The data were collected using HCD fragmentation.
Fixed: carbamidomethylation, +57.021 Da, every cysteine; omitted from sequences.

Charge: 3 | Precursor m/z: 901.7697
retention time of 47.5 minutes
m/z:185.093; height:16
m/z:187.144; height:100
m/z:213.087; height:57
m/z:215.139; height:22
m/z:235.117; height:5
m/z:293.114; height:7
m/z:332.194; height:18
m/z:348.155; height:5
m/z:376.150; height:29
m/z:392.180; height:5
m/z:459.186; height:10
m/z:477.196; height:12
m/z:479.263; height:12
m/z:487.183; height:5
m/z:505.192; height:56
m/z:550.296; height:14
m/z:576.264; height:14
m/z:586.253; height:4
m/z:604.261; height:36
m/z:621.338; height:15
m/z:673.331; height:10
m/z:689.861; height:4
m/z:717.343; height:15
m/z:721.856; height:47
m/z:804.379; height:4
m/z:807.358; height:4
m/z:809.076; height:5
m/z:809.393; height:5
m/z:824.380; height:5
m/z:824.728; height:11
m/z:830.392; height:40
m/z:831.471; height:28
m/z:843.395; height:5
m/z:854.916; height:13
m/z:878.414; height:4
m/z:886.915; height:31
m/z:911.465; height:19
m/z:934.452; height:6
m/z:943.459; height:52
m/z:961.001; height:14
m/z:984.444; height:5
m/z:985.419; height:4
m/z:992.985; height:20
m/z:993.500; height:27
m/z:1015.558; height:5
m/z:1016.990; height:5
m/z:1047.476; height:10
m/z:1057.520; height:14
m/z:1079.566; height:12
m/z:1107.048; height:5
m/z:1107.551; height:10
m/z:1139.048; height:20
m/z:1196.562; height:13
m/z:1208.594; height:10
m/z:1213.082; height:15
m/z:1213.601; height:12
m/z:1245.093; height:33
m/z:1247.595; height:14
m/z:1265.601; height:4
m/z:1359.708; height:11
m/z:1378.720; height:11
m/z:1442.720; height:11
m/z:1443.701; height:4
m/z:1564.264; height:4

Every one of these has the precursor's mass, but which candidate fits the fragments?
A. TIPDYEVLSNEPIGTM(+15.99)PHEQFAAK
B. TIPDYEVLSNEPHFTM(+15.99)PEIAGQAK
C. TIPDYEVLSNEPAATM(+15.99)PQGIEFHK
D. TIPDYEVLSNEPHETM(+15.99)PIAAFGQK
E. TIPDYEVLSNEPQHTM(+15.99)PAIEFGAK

The peptide is TIPDYEVLSNEPHETM(+15.99)PIAAFGQK (D). Ion matches (b and y): 12 for A, 13 for B, 12 for C, 19 for D and 12 for E.

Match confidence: high
Fragment assignments: 185.093 is int PD-CO | 187.144 is a2 | 213.087 is int PD | 215.139 is b2 | 235.117 is int PH | 293.114 is int YE | 332.194 is y3 | 376.150 is int PDY | 392.180 is int YEV | 479.263 is y4 | 505.192 is int PDYE | 550.296 is y5 | 604.261 is int PDYEV | 621.338 is y6 | 673.331 is y12++ | 689.861 is y13-CH4SO++ | 717.343 is int PDYEVL | 721.856 is y13++ | 804.379 is b14-NH3++ | 830.392 is y22+++ | 831.471 is y8 | 843.395 is y15++ | 854.916 is y16-CH4SO++ | 878.414 is y16-NH3++ | 886.915 is y16++ | 911.465 is y17-CH4SO++ | 934.452 is y17-H2O++ | 943.459 is y17++ | 961.001 is y18-CH4SO++ | 992.985 is y18++ | 1015.558 is y10-CH4SO | 1057.520 is y19++ | 1079.566 is y10 | 1107.048 is y20-CH4SO++ | 1107.551 is y20-CH4SO++ isotope | 1139.048 is y20++ | 1196.562 is y21++ | 1208.594 is y11 | 1213.082 is y22-CH4SO++ | 1245.093 is y22++ | 1378.720 is y13-CH4SO | 1442.720 is y13